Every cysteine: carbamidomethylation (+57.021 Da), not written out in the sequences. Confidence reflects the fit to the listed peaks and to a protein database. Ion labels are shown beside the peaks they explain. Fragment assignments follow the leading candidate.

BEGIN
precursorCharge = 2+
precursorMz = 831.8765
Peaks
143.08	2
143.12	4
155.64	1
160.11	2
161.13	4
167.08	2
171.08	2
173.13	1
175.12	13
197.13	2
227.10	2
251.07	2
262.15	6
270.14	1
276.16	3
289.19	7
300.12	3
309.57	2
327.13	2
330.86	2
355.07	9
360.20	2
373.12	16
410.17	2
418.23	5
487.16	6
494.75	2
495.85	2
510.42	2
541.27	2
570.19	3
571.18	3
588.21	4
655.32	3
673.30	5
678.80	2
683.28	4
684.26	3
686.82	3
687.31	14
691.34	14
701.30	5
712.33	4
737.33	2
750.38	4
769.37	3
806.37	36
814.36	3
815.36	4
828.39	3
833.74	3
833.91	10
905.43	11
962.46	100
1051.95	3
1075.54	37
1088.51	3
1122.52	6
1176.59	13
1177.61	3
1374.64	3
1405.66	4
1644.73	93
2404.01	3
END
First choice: no confident match
Neutral mass: 1661.738 Da

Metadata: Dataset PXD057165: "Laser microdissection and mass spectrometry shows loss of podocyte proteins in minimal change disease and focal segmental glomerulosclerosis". The material is from Homo sapiens. Conditions of this sample: material: kidney glomeruli (laser-microdissected, FFPE biopsy); clinical group: primary focal segmental glomerulosclerosis. The proteins were cleaved with trypsin. Acquired on Q Exactive.